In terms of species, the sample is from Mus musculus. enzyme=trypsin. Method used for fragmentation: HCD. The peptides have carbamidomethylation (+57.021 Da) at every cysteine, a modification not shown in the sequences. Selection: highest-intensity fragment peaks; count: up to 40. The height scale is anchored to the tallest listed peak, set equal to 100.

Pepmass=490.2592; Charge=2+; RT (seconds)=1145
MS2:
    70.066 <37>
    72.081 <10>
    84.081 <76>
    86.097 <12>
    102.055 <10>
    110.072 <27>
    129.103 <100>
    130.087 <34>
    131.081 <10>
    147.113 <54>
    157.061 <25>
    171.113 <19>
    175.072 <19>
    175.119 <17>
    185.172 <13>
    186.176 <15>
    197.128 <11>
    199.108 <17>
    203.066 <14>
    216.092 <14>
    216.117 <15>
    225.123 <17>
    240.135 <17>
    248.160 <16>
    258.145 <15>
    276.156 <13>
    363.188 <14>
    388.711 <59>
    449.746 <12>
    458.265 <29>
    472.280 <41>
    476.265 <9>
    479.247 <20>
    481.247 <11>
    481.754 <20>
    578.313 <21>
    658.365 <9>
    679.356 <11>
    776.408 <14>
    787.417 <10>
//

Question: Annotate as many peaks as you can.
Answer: y1+ +K at 147.11; y2+ +E at 276.16; y3+ +S at 363.19; b2+ +KE at 258.15; y1-H2O+ at 129.10; y1-NH3+ at 130.09; y4-H2O+ at 458.27; y7-CH4SO+ at 787.42; b2-H2O+ at 240.14; immonium V at 72.08; immonium K-NH3 at 84.08; immonium L/I at 86.10; immonium E at 102.06

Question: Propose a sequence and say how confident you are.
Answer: KEM[Oxidation]VLSEK
How sure: 0.99
Other candidates: none found

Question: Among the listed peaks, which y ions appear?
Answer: y1, y2 and y3.

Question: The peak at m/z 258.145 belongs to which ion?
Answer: That's b2+ at m/z 258.145, in other words the first 2 residues (KE), charge 1+.

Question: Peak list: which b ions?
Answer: b2.

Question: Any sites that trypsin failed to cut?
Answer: Cleavage was missed after K1, for a total of 1.